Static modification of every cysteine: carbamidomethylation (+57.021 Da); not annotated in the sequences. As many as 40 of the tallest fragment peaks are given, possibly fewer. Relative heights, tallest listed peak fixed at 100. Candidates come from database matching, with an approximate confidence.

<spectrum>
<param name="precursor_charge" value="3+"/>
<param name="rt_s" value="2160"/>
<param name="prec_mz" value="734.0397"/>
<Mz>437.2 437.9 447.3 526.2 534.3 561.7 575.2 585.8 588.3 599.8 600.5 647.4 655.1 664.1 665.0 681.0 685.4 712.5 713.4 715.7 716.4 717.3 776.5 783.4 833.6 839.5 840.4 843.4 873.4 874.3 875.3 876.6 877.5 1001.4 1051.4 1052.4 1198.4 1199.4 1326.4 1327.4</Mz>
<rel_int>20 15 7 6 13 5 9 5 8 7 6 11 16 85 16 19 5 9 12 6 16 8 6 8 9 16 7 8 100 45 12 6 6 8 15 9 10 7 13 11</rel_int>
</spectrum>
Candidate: VGVKPVGSDPDFQPELSGAGSR picked at isotope +1
Confidence in the match: 0.90
Lower-ranked matches: none in contention
Calculated mass: 2198.0968 Da
Intensity explained: 73%
Bond coverage: 8 of 21
Precursor neutral mass: 2199.097 Da (M+1 peak)
Ions assigned: y9++ at 437.2, y5 at 447.3, b11++ at 526.2, y6 at 534.3, y11++ at 575.2, b12++ at 599.8, y7 at 647.4, b13++ at 664.1, y13++ at 681.0, b14++ at 712.5, b16++ at 833.6, b9 at 839.5, b9 M+1 at 840.4, y9 at 873.4, y9 M+1 at 874.3, y10 at 1001.4, b11 at 1051.4, b11 M+1 at 1052.4, b12 at 1198.4, b12 M+1 at 1199.4, b13 at 1326.4, b13 M+1 at 1327.4

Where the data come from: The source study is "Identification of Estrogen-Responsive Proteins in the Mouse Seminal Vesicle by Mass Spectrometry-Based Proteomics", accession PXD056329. The sample was sourced from Mus musculus. The sample: strain: CD-1; material: seminal vesicle; health: orchidectomized; treatment: vehicle (corn oil); time: 5 days daily injection, 24 h after last dose. The enzyme used for digestion was trypsin. Recorded on LTQ Orbitrap Velos. Expect fragment mass errors of up to 0.5 m/z.